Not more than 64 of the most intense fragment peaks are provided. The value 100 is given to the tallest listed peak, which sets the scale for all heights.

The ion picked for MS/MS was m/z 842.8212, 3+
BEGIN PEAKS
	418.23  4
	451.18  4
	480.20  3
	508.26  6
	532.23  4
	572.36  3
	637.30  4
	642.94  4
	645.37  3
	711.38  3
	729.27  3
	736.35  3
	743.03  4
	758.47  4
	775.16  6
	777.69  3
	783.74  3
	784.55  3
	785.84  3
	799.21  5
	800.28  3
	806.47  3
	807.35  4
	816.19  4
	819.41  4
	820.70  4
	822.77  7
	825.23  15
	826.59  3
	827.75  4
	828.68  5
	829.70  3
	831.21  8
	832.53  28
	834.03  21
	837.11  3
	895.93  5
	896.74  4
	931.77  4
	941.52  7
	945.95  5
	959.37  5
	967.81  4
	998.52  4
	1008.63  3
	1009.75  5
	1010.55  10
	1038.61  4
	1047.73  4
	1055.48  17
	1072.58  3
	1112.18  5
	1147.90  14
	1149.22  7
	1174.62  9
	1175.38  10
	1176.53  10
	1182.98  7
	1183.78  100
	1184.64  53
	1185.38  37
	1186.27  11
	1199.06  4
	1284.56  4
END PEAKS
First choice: (tmtpro)-INISQVIAVVGQQNVEGK(tmtpro), carrying a sodium ion in place of a proton (+21.982 Da) at an undetermined site 0.90
From protein: DNA-directed RNA polymerase II subunit RPB1 (Polr2a, P08775) | Taxon: Mus musculus
Fragment matches:
418.23 → b1
451.18 → y1
508.26 → y2
532.23 → b2
645.37 → b3
825.23 → y13-H2O++ or y13-NH3++
834.03 → y13++
959.37 → b6
1010.55 → b16++
1055.48 → b7-NH3 or y17++
1072.58 → b7
1185.38 → y8
1186.27 → y8 isotope
1284.56 → y9

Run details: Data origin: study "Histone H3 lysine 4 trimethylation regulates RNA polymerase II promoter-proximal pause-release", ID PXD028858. Sampled organism(s): Mus musculus. Recorded for this sample: strain: E14 embryonic stem cells, DPY30-mAID; material: cells; extract: immunoprecipitate; mixed conditions: vehicle (DMSO) 0 h and auxin 8 h; anti-RNA polymerase II and IgG control pull-downs. Proteins were proteolysed with trypsin. Acquisition: CID on Orbitrap Fusion Lumos. Fragment m/z values are accurate only to about 0.5.